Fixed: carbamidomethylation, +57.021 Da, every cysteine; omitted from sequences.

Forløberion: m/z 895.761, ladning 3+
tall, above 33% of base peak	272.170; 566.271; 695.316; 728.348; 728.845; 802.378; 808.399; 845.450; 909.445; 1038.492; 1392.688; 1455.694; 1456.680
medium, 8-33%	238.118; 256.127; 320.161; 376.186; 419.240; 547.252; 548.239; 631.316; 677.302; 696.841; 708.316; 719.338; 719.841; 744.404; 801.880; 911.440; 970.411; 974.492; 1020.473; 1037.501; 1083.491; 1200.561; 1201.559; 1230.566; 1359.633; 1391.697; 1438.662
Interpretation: GVYSSDVFDIFPGTYQTLEM[Oxidation]FPR, almost certain, 99%
PTMs: oxidation on M20
Molecular formula: C124H177N27O38S
Theoretical neutral mass: 2684.2469 Da
Explained intensity: 76%
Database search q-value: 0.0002
From protein: Ceruloplasmin (CP, P00450)
Species: Homo sapiens
Neutral mass: 2684.261 Da
Residues the ladder does not order: G1-Y3, S4-V7, F8-D9, P12-T14, P22-R23
Fragment ions: 238.12 [int. PGT-H2O], 256.13 [int. PGT], 272.17 [y2+], 320.16 [b3+], 376.19 [int. FDI], 419.24 [y3+], 547.25 [int. PGTYQ], 566.27 [y4+], 631.32 [y5-CH4SO+], 677.30 [y5-H2O+], 695.32 [y5+], 708.32 [b7+], 719.34 [y12-H2O++], 719.84 [y12-NH3++], 728.35 [y12++], 728.85 [y12++ iso1], 744.40 [y6-CH4SO+], 801.88 [y13++], 802.38 [y13++ iso1], 808.40 [y6+], 845.45 [y7-CH4SO+], 909.45 [y7+], 970.41 [b9+], 1020.47 [y8-NH3+], 1037.50 [y8+], 1083.49 [b10+], 1200.56 [y9+], 1230.57 [b11+], 1391.70 [y12-CH4SO+], 1438.66 [y12-NH3+], 1455.69 [y12+]

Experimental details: Species of origin: Homo sapiens. Experimental condition: material: depleted plasma; time: baseline; treatment: none (pre-treatment); clinical group: axial spondyloarthritis, responder. The protease used was trypsin. MS/MS acquired on Q Exactive HF.